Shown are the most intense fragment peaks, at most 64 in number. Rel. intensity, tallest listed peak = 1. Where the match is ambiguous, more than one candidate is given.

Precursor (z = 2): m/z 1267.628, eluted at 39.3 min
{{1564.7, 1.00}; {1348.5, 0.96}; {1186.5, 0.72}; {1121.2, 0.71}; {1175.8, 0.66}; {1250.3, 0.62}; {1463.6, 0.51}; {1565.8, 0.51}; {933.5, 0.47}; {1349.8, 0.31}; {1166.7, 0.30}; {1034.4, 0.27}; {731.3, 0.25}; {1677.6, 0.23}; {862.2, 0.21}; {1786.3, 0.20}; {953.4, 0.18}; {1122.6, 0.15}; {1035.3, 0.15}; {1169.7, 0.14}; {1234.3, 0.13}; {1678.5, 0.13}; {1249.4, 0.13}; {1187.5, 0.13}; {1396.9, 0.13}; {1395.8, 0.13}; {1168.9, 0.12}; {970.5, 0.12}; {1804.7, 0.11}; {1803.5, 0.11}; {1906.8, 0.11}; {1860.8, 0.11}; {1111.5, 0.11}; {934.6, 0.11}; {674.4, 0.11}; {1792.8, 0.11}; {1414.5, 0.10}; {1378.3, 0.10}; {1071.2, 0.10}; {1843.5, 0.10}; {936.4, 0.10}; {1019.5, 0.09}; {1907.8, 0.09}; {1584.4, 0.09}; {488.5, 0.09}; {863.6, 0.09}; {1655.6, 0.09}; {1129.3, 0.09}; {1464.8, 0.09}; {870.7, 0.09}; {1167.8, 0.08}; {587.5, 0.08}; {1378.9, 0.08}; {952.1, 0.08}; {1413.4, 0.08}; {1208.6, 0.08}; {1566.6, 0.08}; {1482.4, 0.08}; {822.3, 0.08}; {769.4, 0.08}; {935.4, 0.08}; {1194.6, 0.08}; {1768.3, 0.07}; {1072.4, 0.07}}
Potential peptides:
- IAGNNGTNDITDGGLSTAMGSVEVIK (confidence 99%)
Formula: C104H176N30O41S
Intensity explained: 69%
Protein: Type II secretion system protein (FXB42_03750, A0A5D0WTF1)
Residues: 68-93
Precursor neutral mass: 2533.241 Da
Residues whose order the peaks leave open: I1-A2, G3-T7, V22-K26
Assignments: y_16 = 1564.7, y_14 = 1348.5, b_12 = 1186.5, y_11 = 1121.2, y_24++ = 1175.8, y_15 = 1463.6, y_16 iso1 = 1565.8, y_9 = 933.5, y_10 = 1034.4, y_7 = 731.3, y_17 = 1677.6, y_8 = 862.2, b_10-NH3 = 953.4, y_10 iso1 = 1035.3, y_12 = 1234.3, y_17 iso1 = 1678.5, b_12 iso1 = 1187.5, b_10 = 970.5, b_19 iso1 = 1804.7, b_19 = 1803.5, y_19 = 1906.8, b_20 = 1860.8, y_9 iso1 = 934.6, y_6 = 674.4, y_18 = 1792.8, b_11 = 1071.2, b_20-NH3 = 1843.5, y_19 iso1 = 1907.8, b_18-NH3 = 1655.6, y_15 iso1 = 1464.8, y_5 = 587.5, b_15 = 1413.4, b_16-H2O = 1482.4

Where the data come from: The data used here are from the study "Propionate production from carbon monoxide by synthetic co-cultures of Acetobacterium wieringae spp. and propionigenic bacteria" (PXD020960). The study's record names Acetobacterium wieringae and Anaerotignum neopropionicum DSM 3847. The sample: strain: Acetobacterium wieringae strain JM + Anaerotignum neopropionicum DSM 3847; material: cell pellet; treatment: carbon monoxide with 20 mM acetate; medium: basal medium with 1 mM formate, 0.1 g/L yeast extract, 20 mM acetate, CO/N2/CO2 (50:30:20) headspace; time: day 15; extract: SDS lysate, in-gel trypsin digest; fraction: gel slice 3. Proteolysis was carried out with trypsin. Instrument used: LTQ Orbitrap. Fragmentation used: CID. The fragment scans are low resolution (about ±0.5 m/z).